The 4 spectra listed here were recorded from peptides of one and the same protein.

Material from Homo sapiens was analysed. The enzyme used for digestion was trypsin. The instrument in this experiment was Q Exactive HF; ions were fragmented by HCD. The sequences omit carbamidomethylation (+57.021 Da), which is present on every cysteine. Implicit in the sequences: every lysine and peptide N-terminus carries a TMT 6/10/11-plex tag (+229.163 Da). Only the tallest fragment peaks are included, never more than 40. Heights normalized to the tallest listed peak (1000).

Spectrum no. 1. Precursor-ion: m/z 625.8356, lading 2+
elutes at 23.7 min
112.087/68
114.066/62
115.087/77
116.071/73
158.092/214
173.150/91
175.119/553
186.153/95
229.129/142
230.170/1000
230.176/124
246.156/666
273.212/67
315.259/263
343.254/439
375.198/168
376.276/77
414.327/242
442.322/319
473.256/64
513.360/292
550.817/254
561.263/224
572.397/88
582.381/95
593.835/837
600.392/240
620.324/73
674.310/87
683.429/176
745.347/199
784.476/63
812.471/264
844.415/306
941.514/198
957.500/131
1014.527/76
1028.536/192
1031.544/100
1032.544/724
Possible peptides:
1) LVASM[Oxidation]EEAR	99%
Peak annotations: {"y1": 175.12, "y2": 246.16, "y3": 375.20, "b1": 343.25, "b2": 442.32, "b3": 513.36, "b4": 600.39, "y1-NH3": 158.09, "y2-NH3": 229.13, "y6-CH4SO": 674.31, "y7-CH4SO": 745.35, "y8-CH4SO": 844.42, "b4-H2O": 582.38, "b5-CH4SO": 683.43, "b6-CH4SO": 812.47, "b7-CH4SO": 941.51, "a1": 315.26, "a2": 414.33, "a4": 572.40, "p-CH4SO++": 593.84, "R-NH3 immonium": 112.09, "tag ion": 230.17}

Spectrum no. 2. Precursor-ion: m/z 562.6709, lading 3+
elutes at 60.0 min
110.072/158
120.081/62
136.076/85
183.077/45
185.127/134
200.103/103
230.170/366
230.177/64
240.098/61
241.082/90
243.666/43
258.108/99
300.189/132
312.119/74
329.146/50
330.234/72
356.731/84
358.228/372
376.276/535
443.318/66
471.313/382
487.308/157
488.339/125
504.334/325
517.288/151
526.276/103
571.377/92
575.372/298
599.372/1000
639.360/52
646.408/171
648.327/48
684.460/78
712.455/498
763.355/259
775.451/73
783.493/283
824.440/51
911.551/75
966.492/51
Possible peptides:
1) QLQLAQEAAQK	99%
Peak annotations: {"y1": 376.28, "y2": 504.33, "y3": 575.37, "y4": 646.41, "y5": 775.45, "b1": 358.23, "b2": 471.31, "b3": 599.37, "b4": 712.46, "b5": 783.49, "b6": 911.55, "y2-NH3": 487.31, "a1": 330.23, "a2": 443.32, "a3": 571.38, "a4": 684.46, "int. LA": 185.13, "int. AQ": 200.10, "int. QE-H2O": 240.10, "int. QE": 258.11, "int. AQE": 329.15, "tag ion": 230.17}

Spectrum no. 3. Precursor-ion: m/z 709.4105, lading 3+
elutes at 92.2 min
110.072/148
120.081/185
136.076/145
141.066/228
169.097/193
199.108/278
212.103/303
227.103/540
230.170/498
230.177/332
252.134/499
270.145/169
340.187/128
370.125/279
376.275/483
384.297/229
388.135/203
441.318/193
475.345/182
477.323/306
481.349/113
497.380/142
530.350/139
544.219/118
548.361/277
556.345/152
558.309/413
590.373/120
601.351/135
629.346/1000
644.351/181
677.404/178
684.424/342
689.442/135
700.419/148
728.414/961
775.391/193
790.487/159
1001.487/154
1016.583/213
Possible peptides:
1) EAQAVPATLPELEATK	99%
Peak annotations: {"y1": 376.28, "y2": 477.32, "y3": 548.36, "y4": 677.40, "y5": 790.49, "y7": 1016.58, "b3": 558.31, "b4": 629.35, "b5": 728.41, "y3-H2O": 530.35, "a4": 601.35, "a5": 700.42, "int. PAT-H2O": 252.13, "int. PAT": 270.15, "int. LPE": 340.19, "tag ion": 230.17}

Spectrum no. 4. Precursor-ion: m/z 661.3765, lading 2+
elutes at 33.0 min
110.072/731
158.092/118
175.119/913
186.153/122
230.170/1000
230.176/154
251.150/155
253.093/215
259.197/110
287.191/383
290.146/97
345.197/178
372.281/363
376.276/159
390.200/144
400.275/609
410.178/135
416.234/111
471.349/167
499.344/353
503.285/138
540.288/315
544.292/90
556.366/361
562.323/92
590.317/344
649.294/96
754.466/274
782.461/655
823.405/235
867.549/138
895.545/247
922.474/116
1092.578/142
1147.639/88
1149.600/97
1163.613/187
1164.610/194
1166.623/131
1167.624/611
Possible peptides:
1) GLVGPELHDR	99%
Peak annotations: {"y1": 175.12, "y2": 290.15, "y4": 540.29, "y7": 823.41, "y8": 922.47, "b1": 287.19, "b2": 400.28, "b3": 499.34, "b4": 556.37, "b6": 782.46, "b7": 895.55, "b9": 1147.64, "y1-NH3": 158.09, "y3-NH3": 410.18, "a1": 259.20, "a2": 372.28, "a3": 471.35, "a6": 754.47, "a7": 867.55, "int. LH": 251.15, "int. HD": 253.09, "H immonium": 110.07, "tag ion": 230.17}

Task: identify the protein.
Plectin (PLEC, Q15149).